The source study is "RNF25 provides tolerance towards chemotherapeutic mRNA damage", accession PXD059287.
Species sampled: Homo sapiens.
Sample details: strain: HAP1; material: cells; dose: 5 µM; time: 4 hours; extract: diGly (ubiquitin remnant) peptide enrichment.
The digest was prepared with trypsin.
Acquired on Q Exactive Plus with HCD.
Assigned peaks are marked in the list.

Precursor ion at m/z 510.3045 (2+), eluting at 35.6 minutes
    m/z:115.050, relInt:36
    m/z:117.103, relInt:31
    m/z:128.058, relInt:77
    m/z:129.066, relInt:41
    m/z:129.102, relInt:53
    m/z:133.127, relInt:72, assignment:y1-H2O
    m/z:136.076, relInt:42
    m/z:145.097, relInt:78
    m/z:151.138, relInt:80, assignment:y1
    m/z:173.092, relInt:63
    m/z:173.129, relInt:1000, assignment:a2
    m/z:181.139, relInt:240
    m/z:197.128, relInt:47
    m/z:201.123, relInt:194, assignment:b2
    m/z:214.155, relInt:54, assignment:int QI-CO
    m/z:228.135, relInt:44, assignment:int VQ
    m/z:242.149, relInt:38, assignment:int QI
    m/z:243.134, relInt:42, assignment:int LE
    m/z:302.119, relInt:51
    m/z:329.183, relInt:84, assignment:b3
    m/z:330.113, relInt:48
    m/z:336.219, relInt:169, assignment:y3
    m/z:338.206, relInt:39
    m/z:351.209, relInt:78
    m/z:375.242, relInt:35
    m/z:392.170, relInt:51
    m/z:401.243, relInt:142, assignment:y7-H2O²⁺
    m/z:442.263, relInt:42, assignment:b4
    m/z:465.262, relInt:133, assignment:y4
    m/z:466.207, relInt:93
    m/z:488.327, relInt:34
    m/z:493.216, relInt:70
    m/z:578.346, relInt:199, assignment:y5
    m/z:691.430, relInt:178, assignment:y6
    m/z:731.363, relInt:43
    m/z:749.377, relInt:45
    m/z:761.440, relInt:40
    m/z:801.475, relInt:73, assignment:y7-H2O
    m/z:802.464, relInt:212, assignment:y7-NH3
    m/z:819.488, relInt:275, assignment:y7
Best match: TVQILEGQK[+4.0251]
Match confidence: high
Other possibilities: none found
Formula: C44H74[2H]4N12O15; Mass error: -1.6 ppm; Intensity explained: 69%; Bonds covered: 6 of 8; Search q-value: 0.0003; From protein: Mitotic checkpoint serine/threonine-protein kinase BUB1 beta (BUB1B, O60566); Taxon: Homo sapiens; Precursor neutral mass: 1018.594 Da